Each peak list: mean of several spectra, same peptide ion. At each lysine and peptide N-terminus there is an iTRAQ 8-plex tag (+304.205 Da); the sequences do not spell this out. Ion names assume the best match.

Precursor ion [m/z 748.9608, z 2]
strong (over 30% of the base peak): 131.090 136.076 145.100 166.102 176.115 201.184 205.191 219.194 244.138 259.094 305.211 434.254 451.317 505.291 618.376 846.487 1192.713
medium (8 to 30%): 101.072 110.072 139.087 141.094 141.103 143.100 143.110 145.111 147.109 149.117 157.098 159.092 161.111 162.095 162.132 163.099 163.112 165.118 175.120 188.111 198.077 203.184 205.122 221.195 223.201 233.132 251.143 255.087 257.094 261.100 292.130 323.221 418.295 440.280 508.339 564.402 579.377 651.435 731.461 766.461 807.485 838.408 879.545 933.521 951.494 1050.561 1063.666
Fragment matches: 451.32 y1 | 434.25 b1 | 505.29 b2 | 618.38 b3 | 305.21 intact tag | 846.49 b5 | 651.44 y3 | 731.46 b4 | 1063.67 y7 | 766.46 y4 | 879.55 y5 | 933.52 b6 | 440.28 y5++ | 564.40 y2
Possible sequences: {"EALLDSLK": "near certain, 99%"}
Calculated monoisotopic mass: 1495.9071 Da
Intensity explained: 25%
Backbone bonds with an ion: 7 of 7
Source protein: Methylglyoxal reductase DkgA (dkgA, Q46857)
Position in protein: 87-94

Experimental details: This one is from Escherichia coli. MS/MS fragmentation: HCD.